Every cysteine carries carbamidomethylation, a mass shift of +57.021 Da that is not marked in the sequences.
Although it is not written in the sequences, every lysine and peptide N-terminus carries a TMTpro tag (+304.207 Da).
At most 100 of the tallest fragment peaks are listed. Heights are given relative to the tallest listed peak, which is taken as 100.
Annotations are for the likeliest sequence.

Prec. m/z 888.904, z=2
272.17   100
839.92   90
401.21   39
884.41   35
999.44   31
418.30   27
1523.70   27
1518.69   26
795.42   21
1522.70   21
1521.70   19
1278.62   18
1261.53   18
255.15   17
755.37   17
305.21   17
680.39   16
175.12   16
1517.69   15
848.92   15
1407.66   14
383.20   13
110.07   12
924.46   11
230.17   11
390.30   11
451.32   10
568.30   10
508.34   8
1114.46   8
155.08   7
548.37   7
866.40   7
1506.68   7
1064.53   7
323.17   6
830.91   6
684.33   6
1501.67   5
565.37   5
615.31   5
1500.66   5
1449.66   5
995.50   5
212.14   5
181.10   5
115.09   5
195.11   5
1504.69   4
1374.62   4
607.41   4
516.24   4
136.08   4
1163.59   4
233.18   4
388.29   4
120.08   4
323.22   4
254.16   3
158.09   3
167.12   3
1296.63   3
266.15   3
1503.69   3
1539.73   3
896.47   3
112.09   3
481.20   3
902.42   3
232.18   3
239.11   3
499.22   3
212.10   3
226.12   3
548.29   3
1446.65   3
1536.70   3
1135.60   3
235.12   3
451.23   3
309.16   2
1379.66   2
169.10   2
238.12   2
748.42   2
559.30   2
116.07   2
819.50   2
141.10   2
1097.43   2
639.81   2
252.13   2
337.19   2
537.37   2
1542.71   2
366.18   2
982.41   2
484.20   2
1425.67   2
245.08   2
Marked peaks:
m/z 112.09: Imm-R-NH3
m/z 120.08: Imm-F
m/z 158.09: y1-NH3+
m/z 175.12: y1+
m/z 245.08: int. DE
m/z 254.16: y2-H2O+
m/z 255.15: y2-NH3+
m/z 272.17: y2+
m/z 305.21: intact tag
m/z 383.20: y3-H2O+
m/z 390.30: a1+
m/z 401.21: y3+
m/z 418.30: b1+
m/z 499.22: y4-NH3+
m/z 516.24: y4+
m/z 537.37: a2+
m/z 565.37: b2+
m/z 615.31: y5+
m/z 680.39: b3+
m/z 684.33: y6-H3PO4+
m/z 755.37: y7-H3PO4+
m/z 795.42: b4+
m/z 839.92: prec-H3PO4++
m/z 884.41: y8-H3PO4+
m/z 896.47: a5+
m/z 924.46: b5+
m/z 995.50: b6+
m/z 999.44: y9-H3PO4+
m/z 1064.53: b7-H3PO4+
m/z 1114.46: y10-H3PO4+
m/z 1163.59: b8-H3PO4+
m/z 1261.53: y11-H3PO4+
m/z 1278.62: b9-H3PO4+
m/z 1407.66: b10-H3PO4+
Suggested sequence: LFDDEAS(ph)VDEPR
Probability correct: 0.99
Competing matches: nothing close
Theoretical neutral mass: 1775.7940 Da | Matched intensity: 61% | Cleavages seen: 11 of 11

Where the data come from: Sample from Homo sapiens. Sample details: strain: HEC-50B; material: cells; time: 12 days culture; extract: phosphopeptides (Fe-NTA enrichment); mixed conditions: wild type and MAPK14 knockout, 2D monolayer and 3D spheroid; fraction: 1. Protease used: trypsin. Tandem mass spectra were obtained on Orbitrap Exploris 480 by means of HCD fragmentation.